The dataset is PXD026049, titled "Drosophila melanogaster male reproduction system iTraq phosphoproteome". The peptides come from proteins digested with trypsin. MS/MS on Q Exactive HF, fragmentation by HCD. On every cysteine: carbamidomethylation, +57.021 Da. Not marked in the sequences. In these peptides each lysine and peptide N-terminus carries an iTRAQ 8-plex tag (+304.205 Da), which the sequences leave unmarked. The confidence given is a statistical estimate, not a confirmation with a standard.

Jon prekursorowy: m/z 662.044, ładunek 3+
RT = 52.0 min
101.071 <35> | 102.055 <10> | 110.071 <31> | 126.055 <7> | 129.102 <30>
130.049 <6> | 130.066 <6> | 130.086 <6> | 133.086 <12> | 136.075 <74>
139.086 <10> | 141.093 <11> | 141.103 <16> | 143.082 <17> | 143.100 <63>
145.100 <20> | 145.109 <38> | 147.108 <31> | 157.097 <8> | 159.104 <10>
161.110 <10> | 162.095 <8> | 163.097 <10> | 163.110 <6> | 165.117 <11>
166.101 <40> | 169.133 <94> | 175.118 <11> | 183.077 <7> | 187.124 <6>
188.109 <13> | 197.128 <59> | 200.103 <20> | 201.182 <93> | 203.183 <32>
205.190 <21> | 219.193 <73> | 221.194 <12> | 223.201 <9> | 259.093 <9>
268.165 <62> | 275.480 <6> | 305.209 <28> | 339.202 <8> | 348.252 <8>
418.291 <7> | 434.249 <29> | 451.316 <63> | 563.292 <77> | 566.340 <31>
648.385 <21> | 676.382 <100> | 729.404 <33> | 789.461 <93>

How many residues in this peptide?
It contains 12 residues.

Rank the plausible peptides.
EEIIPVAAQYDK
Confidence: secure
Close rivals: none

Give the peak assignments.
immonium Q (101.071); immonium E (102.055); immonium Y (136.075); PVA internal (268.165); tag ion (305.209); PVAA internal (339.202); b1 (434.249); y1 (451.316); b2 (563.292); y2 (566.340); a3 (648.385); b3 (676.382); y3 (729.404); b4 (789.461)

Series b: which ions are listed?
b1, b2, b3 and b4.

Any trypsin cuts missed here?
None.

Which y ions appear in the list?
y1, y2 and y3.

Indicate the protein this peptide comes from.
Medium-chain specific acyl-CoA dehydrogenase, mitochondrial (Mcad, Q9VSA3), residues 54 to 65.